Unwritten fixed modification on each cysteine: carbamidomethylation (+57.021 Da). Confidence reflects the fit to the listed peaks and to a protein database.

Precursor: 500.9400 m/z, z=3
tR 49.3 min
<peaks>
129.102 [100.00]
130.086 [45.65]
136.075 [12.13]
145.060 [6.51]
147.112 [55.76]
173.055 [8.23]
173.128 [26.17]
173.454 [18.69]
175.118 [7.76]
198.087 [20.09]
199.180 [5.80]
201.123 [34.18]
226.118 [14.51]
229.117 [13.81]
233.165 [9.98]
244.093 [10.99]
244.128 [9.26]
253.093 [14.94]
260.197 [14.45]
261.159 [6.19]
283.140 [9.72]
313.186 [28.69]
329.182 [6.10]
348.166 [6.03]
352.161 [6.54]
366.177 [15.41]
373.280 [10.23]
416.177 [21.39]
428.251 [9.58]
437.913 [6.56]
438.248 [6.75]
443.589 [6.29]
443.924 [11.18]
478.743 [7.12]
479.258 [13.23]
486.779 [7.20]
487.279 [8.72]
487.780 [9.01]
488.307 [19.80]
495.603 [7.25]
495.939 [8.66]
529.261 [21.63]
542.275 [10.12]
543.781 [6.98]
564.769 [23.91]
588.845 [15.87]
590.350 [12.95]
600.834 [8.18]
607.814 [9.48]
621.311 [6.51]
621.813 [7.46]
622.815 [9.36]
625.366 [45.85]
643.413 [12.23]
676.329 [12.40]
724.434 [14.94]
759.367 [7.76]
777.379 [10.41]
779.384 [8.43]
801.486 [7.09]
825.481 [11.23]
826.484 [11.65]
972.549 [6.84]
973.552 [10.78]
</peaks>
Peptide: GDKDIFTVHDILK
Assignment confidence: 99%
Modified residues: none | Elemental formula: C68H109N17O21 | Calculated monoisotopic mass: 1499.7984 Da | Bond coverage: 11 of 12 | Source protein: Tryptophan synthase beta chain (trpB, Q8X7B6) | Protein's organism: Escherichia coli | Order not fixed by the main ion series: G1-D2
Fragment assignments:
m/z 147.112: y1
m/z 260.197: y2
m/z 373.280: y3
m/z 488.307: y4
m/z 625.366: y5
m/z 313.186: y5(2+)
m/z 724.434: y6
m/z 825.481: y7
m/z 972.549: y8
m/z 486.779: y8(2+)
m/z 600.834: y10(2+)
m/z 443.589: y11(3+)
m/z 173.055: b2
m/z 416.177: b4
m/z 529.261: b5
m/z 676.329: b6
m/z 777.379: b7
m/z 564.769: b10(2+)
m/z 621.311: b11(2+)
m/z 129.102: y1-18
m/z 130.086: y1-17
m/z 283.140: b3-18
m/z 759.367: b7-18
m/z 145.060: a2
m/z 173.128: internal TV-28
m/z 201.123: internal TV
m/z 229.117: internal DI
m/z 233.165: internal IF-28
m/z 244.128: internal DK
m/z 253.093: internal HD
m/z 261.159: internal IF
m/z 352.161: internal VHD
m/z 366.177: internal HDI
m/z 479.258: internal HDIL
m/z 487.279: y8(2+)+i
m/z 487.780: y8(2+)+2i
m/z 621.813: b11(2+)+i
m/z 826.484: y7+i

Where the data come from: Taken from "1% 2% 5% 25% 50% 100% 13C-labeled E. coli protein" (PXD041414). The material is from Escherichia coli. Escherichia coli was grown in M9 medium with glucose at several 13C atom abundances (natural abundance up to 99%) to provide partially labelled proteomes for developing and testing Aerith, a software tool that simulates and visualises isotopic envelopes of labelled peptides and metabolites. A few 50% runs were re-acquired with different precursor isolation windows. Experimental condition: material: cells; medium: M9 minimal medium with glucose; extract: TCA-acetone protein extract, FASP tryptic digest; treatment: 13C-glucose labelling; dose: 5% 13C atom abundance. Protease used: trypsin. The peptide ions were fragmented by HCD; the mass spectrometer was Orbitrap Fusion.